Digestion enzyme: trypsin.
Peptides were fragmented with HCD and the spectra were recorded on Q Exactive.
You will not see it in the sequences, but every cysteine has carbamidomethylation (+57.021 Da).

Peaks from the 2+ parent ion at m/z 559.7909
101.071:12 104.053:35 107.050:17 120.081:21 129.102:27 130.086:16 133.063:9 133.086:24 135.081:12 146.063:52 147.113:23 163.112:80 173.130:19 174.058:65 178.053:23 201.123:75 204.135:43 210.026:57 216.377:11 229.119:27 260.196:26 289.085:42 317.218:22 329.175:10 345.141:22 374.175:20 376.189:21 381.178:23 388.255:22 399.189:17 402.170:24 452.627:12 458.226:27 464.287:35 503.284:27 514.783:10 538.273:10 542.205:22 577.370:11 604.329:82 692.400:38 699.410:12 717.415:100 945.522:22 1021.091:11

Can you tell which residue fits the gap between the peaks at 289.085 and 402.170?
The match is leucine or isoleucine (L/I): gap 113.085, residue mass 113.084.

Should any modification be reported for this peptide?
Yes, it carries acetylation on the N-terminus.

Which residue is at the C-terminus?
K, lysine.

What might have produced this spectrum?
(ac)-MDILTDQLK
Conf.: 0.99

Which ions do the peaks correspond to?
y1 +K (147.113); y2 +L (260.196); y3 +Q (388.255); y4 +D (503.284); y5 +T (604.329); y6 +L (717.415); y8 +DI (945.522); b1 +(ac)-M (174.058); b2 +D (289.085); b3 +I (402.170); y1-18 (129.102); y1-17 (130.086); y6-18 (699.410); a1 (146.063); a3 (374.175); int DI-28 (201.123); int DI (229.119); int TDQ (345.141); int LTDQ (458.226); Imm-Q (101.071); Imm-M (104.053)

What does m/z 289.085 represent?
Peak at m/z 289.085, assigned b2: the first 2 residues (MD), charge 1+.